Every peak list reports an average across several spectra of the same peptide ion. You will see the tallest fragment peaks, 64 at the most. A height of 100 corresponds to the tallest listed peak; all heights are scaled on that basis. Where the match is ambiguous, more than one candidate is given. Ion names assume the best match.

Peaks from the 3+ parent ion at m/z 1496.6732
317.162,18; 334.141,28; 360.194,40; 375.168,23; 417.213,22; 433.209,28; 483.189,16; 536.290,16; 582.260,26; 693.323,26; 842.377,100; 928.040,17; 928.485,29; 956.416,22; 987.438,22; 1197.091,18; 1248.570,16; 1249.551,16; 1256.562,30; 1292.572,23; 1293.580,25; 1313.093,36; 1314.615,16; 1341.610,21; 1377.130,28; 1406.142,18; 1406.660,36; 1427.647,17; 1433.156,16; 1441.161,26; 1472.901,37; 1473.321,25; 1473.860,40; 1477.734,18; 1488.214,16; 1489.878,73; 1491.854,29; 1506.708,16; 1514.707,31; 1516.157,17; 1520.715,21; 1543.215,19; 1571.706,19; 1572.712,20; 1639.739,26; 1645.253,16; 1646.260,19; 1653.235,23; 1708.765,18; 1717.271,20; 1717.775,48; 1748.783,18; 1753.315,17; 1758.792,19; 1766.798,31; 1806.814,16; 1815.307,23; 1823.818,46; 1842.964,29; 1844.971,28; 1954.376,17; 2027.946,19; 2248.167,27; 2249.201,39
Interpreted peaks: 483.189: y4; 582.260: y5; 842.377: y7; 956.416: y8; 1806.814: y17; 1293.580: y24++; 987.438: b8; 1292.572: b11; 1748.783: b15; 1256.562: b22++; 1313.093: b23++; 1341.610: b24++; 1377.130: b25++; 1441.161: b27++; 1514.707: b28++; 1543.215: b29++; 1571.706: b30++; 1653.235: b31++; 1717.271: b32++; 1766.798: b33++; 1823.818: b34++; 1717.775: y16-H2O; 1708.765: b32-NH3++; 1815.307: b34-NH3++; 334.141: internal-GFE; 360.194: internal-PYV; 375.168: internal-NPY; 417.213: internal-PYVG; 433.209: internal-VGFE; 693.323: internal-PYVGFE
Interpretation: LGWSQYHDTGFINNN(deam)GPTHENQLGAGAFGGYQVNPYVGFEM
Confidence: low, 40%
Could also be: LGWSQYHDTGFIN(deam)NNGPTHENQLGAGAFGGYQVNPYVGFEM (very low, 35%); LGWSQYHDTGFINN(deam)NGPTHENQLGAGAFGGYQVNPYVGFEM (very low, 10%)
Protein: Outer membrane protein A (ompA, P0A910)
Residues: 34-74
Protein's organism: Escherichia coli

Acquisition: The specimen is from Escherichia coli. Fragmentation mode: HCD.